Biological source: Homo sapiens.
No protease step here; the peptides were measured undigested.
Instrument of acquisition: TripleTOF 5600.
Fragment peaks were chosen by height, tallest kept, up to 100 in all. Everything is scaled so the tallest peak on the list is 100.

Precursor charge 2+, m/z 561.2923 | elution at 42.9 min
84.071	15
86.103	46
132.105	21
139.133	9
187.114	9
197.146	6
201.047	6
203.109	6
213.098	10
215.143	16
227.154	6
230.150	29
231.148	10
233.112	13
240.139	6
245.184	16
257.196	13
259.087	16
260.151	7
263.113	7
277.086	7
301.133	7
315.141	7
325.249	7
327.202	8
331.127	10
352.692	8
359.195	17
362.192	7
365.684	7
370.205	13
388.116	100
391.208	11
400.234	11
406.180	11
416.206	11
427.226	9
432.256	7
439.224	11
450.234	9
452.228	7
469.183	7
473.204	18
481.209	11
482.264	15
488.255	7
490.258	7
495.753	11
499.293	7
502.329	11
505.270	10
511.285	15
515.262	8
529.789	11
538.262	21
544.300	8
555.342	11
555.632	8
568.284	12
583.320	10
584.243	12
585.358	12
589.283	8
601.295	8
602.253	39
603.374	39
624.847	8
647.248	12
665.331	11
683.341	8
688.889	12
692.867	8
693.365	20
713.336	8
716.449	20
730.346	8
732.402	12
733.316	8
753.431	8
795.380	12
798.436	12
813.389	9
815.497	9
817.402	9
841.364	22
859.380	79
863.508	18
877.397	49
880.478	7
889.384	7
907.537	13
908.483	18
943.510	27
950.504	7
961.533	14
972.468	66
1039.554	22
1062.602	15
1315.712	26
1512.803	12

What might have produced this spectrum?
EEM(ox)LTKELL (very high)

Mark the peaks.
245.184 = y_2, 359.195 = int(TKE), 388.116 = b_3-H2O, 432.256 = y_7²⁺, 488.255 = y_8-NH3²⁺, 495.753 = b_8²⁺, 502.329 = y_4, 585.358 = y_5-H2O, 602.253 = b_5-H2O, 603.374 = y_5, 716.449 = y_6, 730.346 = b_6-H2O, 859.380 = b_7-H2O, 877.397 = b_7, 972.468 = b_8-H2O

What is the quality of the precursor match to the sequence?
The theoretical value, m/z 561.2916, yields a relative error of +1.3 ppm.